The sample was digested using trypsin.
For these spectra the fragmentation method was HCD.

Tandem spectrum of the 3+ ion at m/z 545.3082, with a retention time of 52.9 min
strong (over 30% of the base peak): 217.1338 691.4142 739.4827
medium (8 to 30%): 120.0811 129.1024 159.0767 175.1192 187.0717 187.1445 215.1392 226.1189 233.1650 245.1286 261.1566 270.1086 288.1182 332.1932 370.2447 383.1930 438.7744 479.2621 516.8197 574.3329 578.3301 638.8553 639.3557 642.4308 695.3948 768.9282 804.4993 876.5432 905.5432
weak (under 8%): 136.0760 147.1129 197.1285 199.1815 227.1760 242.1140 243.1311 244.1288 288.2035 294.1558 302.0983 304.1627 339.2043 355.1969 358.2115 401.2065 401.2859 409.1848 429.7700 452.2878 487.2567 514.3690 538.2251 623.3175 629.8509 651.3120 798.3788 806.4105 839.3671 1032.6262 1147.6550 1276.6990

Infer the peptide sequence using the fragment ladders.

The precursor has m/z 545.3082 and charge 3+, which gives a neutral mass of 1632.903 Da.

y series, read from the C-terminus, beginning at water plus a proton (19.018):
y1 175.1192: +156.1014 = R
y2 288.2035: +113.0843 = L/I
y3 401.2859: +113.0824 = L/I
y4 514.3690: +113.0831 = L/I
y5 642.4308: +128.0618 = Q
y6 739.4827: +97.0519 = P
y7 876.5432: +137.0605 = H
y? 1032.6262: +156.0830 = tentatively R, or G + V, order unknown
y? 1147.6550: +115.0288 = D
y? 1276.6990: +129.0440 = E
Final y -> MH+: 357.21 = unidentified residues

b ions read from the N-terminal end; the starting point is a proton (1.007):
b2 245.1286: +244.1213 = tentatively F + P, or L/I + M, order unknown
b3 358.2115: +113.0829 = L/I
b4 487.2567: +129.0452 = E

Together the steps give [244.1213 Da]LED[156.0830 Da]HPQLLLR, with each open stretch written as its mass. L stands for leucine or isoleucine, which have the same mass.

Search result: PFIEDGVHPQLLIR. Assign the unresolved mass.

244.1213 Da is PF, whose residues add up to 244.121.
156.0830 Da is GV, whose residues add up to 156.090.
Total: 1632.899 Da calculated, 1632.903 Da from the precursor.

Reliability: 99%
Ion assignments:
mz,ion
120.0811,imm(F)
175.1192,y1
199.1815,internal LL-CO
217.1338,a2
226.1189,internal PQ
227.1760,internal LL
245.1286,b2
288.2035,y2
294.1558,internal GVH
302.0983,internal EDG
339.2043,internal PQL
358.2115,b3
370.2447,y6(2+)
401.2859,y3
409.1848,internal DGVH
438.7744,y7(2+)
452.2878,internal PQLL
487.2567,b4
514.3690,y4
516.8197,y9(2+)
574.3329,y10(2+)
629.8509,y11-H2O(2+)
638.8553,y11(2+)
639.3557,y11(2+) 13C
642.4308,y5
695.3948,y12(2+)
739.4827,y6
768.9282,y13(2+)
876.5432,y7
1032.6262,y9
1147.6550,y10
1276.6990,y11